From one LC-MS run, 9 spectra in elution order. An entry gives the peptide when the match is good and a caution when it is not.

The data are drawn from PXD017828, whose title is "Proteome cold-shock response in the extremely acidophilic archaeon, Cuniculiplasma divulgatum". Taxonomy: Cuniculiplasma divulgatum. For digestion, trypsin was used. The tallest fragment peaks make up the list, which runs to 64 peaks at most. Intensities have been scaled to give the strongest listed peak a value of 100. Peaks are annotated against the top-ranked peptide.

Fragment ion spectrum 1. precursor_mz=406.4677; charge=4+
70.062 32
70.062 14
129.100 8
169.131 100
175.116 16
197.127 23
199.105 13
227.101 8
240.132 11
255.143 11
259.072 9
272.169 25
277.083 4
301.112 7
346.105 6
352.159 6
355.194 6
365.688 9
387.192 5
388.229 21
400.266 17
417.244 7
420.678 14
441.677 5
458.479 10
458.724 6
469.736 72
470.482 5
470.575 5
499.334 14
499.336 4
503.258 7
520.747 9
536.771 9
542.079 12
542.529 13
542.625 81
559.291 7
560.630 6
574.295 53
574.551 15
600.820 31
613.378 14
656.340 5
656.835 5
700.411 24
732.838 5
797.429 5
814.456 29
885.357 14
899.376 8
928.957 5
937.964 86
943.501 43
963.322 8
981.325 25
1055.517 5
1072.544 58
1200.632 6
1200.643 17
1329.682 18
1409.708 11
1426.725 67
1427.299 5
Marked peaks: 169.131 (a2), 175.116 (y1), 197.127 (b2), 199.105 (int(PE-28)), 227.101 (int(PE)), 255.143 (y2-17), 272.169 (y2), 400.266 (y3), 499.334 (y4), 536.771 (y9(2+)), 600.820 (y10(2+)), 613.378 (y5), 656.340 (y11-18(2+)), 656.835 (y11-17(2+)), 700.411 (y6), 797.429 (y7-17), 814.456 (y7), 943.501 (y8), 1055.517 (y9-17), 1072.544 (y9), 1200.632 (y10), 1329.682 (y11), 1409.708 (y12-17), 1426.725 (y12)
Possible identities:
  PVPEKEENSNVKPR - 99%
Formula: C69H115N21O24; Precursor mass error: -0.4 ppm; Observed mass: 1621.842 Da; Specificity: one end was not made by the enzyme

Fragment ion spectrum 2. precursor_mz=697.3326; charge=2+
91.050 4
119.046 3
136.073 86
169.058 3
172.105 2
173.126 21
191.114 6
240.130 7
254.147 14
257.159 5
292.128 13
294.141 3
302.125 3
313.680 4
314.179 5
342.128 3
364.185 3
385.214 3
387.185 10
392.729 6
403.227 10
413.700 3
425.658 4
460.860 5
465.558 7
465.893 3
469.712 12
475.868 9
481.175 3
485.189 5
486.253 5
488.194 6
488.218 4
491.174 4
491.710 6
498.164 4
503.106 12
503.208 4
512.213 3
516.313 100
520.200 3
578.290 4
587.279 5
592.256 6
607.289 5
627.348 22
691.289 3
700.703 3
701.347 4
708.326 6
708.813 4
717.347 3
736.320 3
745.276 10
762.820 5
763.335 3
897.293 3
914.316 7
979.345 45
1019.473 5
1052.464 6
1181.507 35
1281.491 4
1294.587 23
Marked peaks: 587.279 (y5), 1019.473 (b10), 1052.464 (y10), 1181.507 (y11), 1294.587 (y12)
Possible identities:
  VLEDAGVTPDEAR with a sodium ion in place of a proton (+21.982 Da) (unlocalised) - 40%
Observed mass: 1392.651 Da

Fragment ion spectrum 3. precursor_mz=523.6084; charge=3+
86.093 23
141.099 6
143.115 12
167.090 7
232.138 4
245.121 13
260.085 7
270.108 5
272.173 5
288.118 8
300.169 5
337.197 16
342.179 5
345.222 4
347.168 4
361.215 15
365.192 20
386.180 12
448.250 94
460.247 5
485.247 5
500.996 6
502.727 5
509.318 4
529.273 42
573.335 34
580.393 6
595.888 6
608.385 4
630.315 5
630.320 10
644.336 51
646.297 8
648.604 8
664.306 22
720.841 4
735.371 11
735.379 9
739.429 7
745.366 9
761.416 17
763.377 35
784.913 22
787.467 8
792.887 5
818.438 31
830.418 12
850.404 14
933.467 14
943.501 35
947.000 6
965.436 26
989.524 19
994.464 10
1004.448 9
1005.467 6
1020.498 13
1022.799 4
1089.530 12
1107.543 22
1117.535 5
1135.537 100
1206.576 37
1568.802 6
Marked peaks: 232.138 (y2), 347.168 (y3), 460.247 (y4), 573.335 (y5), 763.377 (b7-18), 1568.802 (p)
Possible identities:
  ESQHVISAGSLIN(+0.98)GR - 40%
Observed mass: 1567.803 Da

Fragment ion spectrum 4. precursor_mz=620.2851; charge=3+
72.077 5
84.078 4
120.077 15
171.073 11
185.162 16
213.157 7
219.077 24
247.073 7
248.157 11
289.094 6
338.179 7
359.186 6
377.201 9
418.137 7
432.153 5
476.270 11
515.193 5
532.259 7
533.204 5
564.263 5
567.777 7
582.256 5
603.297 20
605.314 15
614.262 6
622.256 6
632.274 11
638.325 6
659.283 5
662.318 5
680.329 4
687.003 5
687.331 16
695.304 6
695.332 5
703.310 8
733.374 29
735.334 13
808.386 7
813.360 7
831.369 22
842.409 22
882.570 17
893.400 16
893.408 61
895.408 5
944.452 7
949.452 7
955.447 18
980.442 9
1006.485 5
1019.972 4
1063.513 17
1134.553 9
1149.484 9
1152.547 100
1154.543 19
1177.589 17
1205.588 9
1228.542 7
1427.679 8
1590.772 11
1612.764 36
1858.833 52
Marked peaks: none made
Possible identities: no peptide assigned
Observed mass: 1857.833 Da

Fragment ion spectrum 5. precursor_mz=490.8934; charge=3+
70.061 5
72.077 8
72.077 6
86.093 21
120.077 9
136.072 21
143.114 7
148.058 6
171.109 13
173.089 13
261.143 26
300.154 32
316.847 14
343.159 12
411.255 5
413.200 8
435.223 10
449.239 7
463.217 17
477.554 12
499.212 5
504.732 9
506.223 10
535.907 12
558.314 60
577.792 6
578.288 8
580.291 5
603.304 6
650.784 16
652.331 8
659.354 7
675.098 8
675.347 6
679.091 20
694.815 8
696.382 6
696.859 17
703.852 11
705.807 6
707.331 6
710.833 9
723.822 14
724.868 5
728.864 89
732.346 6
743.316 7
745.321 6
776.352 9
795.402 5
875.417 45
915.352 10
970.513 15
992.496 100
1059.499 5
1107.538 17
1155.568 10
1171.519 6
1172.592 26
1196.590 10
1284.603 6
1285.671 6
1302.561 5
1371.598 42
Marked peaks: 300.154 (b3), 413.200 (int(PTDV)), 435.223 (a4), 463.217 (b4), 499.212 (y4), 776.352 (b7), 875.417 (b8), 1059.499 (b10), 1171.519 (y10), 1172.592 (b11), 1285.671 (b12), 1371.598 (y12)
Possible identities:
  VAEYPTDVPSLLE with a calcium ion in place of two protons (+37.947 Da) (unlocalised) - 90%
Observed mass: 1469.658 Da

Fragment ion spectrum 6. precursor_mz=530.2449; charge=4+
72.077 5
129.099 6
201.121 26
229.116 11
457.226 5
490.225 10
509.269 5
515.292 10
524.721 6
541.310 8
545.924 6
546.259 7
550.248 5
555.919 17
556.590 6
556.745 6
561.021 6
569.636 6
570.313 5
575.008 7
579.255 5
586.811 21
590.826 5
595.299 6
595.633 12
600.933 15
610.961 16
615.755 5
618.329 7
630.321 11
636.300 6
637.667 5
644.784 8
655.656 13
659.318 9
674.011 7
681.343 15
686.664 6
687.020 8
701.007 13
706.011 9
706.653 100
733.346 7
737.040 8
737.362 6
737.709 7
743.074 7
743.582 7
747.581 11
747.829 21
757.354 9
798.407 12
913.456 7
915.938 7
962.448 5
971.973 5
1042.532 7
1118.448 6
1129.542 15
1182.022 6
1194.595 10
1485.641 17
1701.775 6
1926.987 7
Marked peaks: none made
Possible identities: no confident match
Observed mass: 2116.950 Da

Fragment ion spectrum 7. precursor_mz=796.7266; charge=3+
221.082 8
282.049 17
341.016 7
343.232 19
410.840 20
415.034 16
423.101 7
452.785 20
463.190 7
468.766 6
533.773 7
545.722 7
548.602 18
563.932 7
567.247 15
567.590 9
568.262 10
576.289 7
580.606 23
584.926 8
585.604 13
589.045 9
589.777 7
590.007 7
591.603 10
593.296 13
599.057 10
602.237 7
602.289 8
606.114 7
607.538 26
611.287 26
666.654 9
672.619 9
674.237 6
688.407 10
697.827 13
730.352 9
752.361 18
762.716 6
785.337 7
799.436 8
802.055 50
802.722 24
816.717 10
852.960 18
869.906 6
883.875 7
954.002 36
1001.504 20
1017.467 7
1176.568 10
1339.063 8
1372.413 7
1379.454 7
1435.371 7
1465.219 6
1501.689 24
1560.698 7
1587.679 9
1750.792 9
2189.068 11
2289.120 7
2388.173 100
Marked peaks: 343.232 (y3), 688.407 (y6), 1587.679 (b16), 2289.120 (y22), 2388.173 (p)
Possible identities:
  VTTSDGIVGYGEAPTTLMTLPVK plus a calcium ion in place of two protons (+37.947 Da), site not determined - 35%
Observed mass: 2387.158 Da

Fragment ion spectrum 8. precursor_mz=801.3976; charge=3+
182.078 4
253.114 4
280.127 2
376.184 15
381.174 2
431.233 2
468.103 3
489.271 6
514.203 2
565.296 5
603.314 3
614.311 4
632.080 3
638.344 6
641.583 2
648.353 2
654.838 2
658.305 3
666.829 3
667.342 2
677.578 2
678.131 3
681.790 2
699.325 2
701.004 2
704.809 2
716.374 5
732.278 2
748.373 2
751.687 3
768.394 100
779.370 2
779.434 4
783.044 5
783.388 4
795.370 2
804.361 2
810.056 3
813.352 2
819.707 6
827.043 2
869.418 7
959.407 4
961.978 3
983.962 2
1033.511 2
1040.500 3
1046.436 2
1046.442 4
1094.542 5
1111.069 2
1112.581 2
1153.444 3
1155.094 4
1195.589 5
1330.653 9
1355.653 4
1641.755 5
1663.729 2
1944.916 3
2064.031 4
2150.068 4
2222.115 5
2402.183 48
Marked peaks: 253.114 (y2), 381.174 (y4), 514.203 (b4), 699.325 (b13-17(2+)), 732.278 (b6), 959.407 (b8), 961.978 (b18(2+)), 1046.436 (b9), 1111.069 (b22(2+)), 1641.755 (b15), 2150.068 (b21), 2402.183 (p)
Possible identities:
  DHNFMSVQSPVATNLPLAVGAAY - 90%
Formula: C107H164N28O33S; Precursor mass error: -1.1 ppm; Observed mass: 2401.171 Da; Specificity: one end was not made by the enzyme

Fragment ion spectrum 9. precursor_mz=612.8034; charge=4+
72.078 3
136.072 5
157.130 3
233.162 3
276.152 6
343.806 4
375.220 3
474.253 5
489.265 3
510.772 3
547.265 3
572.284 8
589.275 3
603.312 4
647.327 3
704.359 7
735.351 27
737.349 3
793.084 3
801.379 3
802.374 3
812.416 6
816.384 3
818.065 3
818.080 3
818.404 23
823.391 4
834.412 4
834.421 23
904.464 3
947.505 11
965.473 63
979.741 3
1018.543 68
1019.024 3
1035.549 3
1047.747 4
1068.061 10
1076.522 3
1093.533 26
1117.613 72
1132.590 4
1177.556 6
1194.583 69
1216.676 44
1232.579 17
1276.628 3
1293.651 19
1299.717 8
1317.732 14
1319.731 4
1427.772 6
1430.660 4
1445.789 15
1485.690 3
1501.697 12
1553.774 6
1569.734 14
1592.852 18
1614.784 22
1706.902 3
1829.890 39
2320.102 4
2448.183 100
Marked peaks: none made
Possible identities: unidentified
Observed mass: 2447.184 Da